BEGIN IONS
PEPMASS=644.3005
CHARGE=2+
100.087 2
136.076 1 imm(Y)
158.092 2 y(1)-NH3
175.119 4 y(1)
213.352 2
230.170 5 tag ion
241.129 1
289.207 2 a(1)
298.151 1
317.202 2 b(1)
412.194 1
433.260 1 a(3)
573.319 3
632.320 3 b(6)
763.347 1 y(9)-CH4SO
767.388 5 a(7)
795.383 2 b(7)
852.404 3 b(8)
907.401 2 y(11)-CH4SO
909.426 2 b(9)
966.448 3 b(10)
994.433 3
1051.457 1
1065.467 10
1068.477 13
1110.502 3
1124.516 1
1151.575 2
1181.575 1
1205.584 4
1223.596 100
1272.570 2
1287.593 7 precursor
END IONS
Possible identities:
  (tmt)-SGSGGGYGGGM(ox)R (confidence 90%)
Modified residues: a TMT 6/10/11-plex tag on the N-terminus and oxidation on M11 | Elemental formula: C48[13C]4H83N16[15N]O19S | Error: -0.9 ppm | Explained intensity: 23% | Protein: Keratin, type I cytoskeletal 15 (KRT15, P19012) | Location: 54-65 | Observed mass: 1286.586 Da | Peptide ends: one end was not made by the enzyme

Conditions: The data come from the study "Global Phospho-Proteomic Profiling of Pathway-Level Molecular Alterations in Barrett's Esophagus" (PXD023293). Sample origin: Homo sapiens. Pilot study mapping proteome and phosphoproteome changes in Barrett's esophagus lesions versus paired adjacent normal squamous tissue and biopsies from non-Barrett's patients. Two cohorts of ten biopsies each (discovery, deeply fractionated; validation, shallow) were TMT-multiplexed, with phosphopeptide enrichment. Sample conditions: material: esophageal biopsy; multiplexed: Barrett's esophagus, paired adjacent normal and non-Barrett's control biopsies. Cleaved with trypsin. These spectra were measured on Q Exactive HF-X. Note that fragments of known charge are reported as if singly charged.